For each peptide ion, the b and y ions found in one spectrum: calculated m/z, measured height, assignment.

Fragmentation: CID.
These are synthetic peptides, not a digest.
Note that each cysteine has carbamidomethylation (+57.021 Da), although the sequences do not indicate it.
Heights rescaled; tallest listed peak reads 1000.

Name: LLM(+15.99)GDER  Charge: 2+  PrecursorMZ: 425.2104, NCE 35
623.245|1000 = y5
476.210|340 = y4
227.175|240 = b2
312.126|190 = y5²⁺
368.668|180 = y6²⁺
304.162|70 = y2
374.211|70 = b3
546.259|40 = b5
736.329|40 = y6
175.119|20 = y1
419.188|20 = y3
675.302|10 = b6

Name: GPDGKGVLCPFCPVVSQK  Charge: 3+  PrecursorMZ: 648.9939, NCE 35
531.276|1000 = y9²⁺
657.393|500 = y6
884.429|480 = b9
611.315|410 = b7
817.424|390 = y7
1061.545|390 = y9
724.399|210 = b8
442.718|170 = b9²⁺
564.779|170 = b11²⁺
792.389|150 = b15²⁺
362.203|130 = y3
409.215|90 = y7²⁺
455.225|70 = b5
461.272|60 = y4
964.492|60 = y8
491.245|50 = b10²⁺
329.200|40 = y6²⁺
667.833|40 = y11²⁺
838.437|40 = y15²⁺
895.950|40 = y16²⁺
1128.551|40 = b11
270.108|30 = b3
742.855|30 = b14²⁺
482.750|20 = y8²⁺
560.340|20 = y5
809.926|20 = y14²⁺
835.905|20 = b16²⁺
899.934|20 = b17²⁺
1288.581|20 = b12
327.130|10 = b4
717.368|10 = y12²⁺
745.878|10 = y13²⁺

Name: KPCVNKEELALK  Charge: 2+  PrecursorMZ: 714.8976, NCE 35
650.850|1000 = y11²⁺
641.845|367 = b11²⁺
602.324|200 = y10²⁺
585.303|150 = b10²⁺
944.541|133 = y8
1169.598|133 = b10
444.318|100 = y4
428.721|83 = b7²⁺
549.784|83 = b9²⁺
599.297|83 = b5
985.477|83 = b8
1043.609|83 = y9
1203.640|83 = y10
1282.682|83 = b11
260.197|67 = y2
472.774|67 = y8²⁺
573.361|67 = y5
1098.561|67 = b9
1300.693|67 = y11
226.155|50 = b2
485.254|50 = b4
856.435|50 = b7
331.234|33 = y3
493.242|33 = b8²⁺
702.403|33 = y6
727.392|33 = b6
830.498|33 = y7

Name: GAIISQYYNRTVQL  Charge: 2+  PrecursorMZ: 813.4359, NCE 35
747.889|1000 = b13²⁺
1366.711|850 = b12
784.925|650 = y13²⁺
683.859|550 = b12²⁺
636.323|250 = y10²⁺
733.388|200 = b7
749.407|200 = y12²⁺
634.325|150 = b11²⁺
730.421|150 = y6
1267.643|150 = b11
242.150|100 = b3
260.160|100 = y2
592.807|100 = y9²⁺
616.378|100 = y5
692.865|100 = y11²⁺
893.484|100 = y7
896.451|100 = b8
1056.547|100 = y8
1166.595|100 = b10
355.234|50 = b4
359.229|50 = y3

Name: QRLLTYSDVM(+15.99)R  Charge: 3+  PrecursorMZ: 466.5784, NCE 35
623.282|1000 = y5
612.383|542 = b5
536.250|525 = y4
393.676|475 = y6²⁺
312.145|373 = y5²⁺
388.227|373 = b6²⁺
431.743|373 = b7²⁺
421.223|322 = y3
511.335|220 = b4
322.154|203 = y2
786.345|203 = y6
489.256|186 = b8²⁺
775.446|186 = b6
306.695|169 = b5²⁺
444.200|169 = y7²⁺
538.790|85 = b9²⁺
175.119|68 = y1
256.171|51 = b4²⁺
268.628|51 = y4²⁺
398.251|51 = b3
199.629|34 = b3²⁺
500.742|34 = y8²⁺
887.393|34 = y7
285.167|17 = b2
557.284|17 = y9²⁺
862.478|17 = b7

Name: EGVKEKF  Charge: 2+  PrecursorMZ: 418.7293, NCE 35
166.086|1000 = y1
354.208|1000 = y6²⁺
336.190|667 = b6²⁺
671.372|667 = b6
294.181|333 = y2

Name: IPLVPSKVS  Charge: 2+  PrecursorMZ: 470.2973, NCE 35
413.755|1000 = y8²⁺
616.366|1000 = y6
211.144|370 = b2
729.451|320 = y7
324.228|230 = b3
365.229|220 = y7²⁺
308.687|90 = y6²⁺
826.503|80 = y8
205.118|50 = y2
735.476|50 = b7
417.776|20 = b8²⁺
420.245|20 = y4
368.242|10 = b7²⁺

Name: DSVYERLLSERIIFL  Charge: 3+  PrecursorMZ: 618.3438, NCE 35
787.930|1000 = b13²⁺
861.465|310 = b14²⁺
279.170|130 = y2
731.388|90 = b12²⁺
776.448|90 = y12²⁺
596.796|50 = b10²⁺
863.426|40 = b7
825.983|30 = y13²⁺
488.759|20 = b8²⁺
505.338|20 = y4
674.846|20 = b11²⁺
790.482|20 = y6
877.514|20 = y7
392.254|10 = y3
439.261|10 = y7²⁺
532.275|10 = b9²⁺

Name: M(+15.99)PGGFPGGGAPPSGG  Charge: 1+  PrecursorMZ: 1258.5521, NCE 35
753.353|1000 = y10
845.361|970 = b10
1014.464|480 = y13
414.198|400 = y5
957.442|140 = y12
1126.499|110 = b13
1183.520|90 = b14
900.421|80 = y11
1111.517|60 = y14
774.324|50 = b9
942.414|50 = b11
506.207|30 = b5
660.281|30 = b7
717.302|30 = b8
599.278|20 = y8
603.260|20 = b6
485.235|10 = y6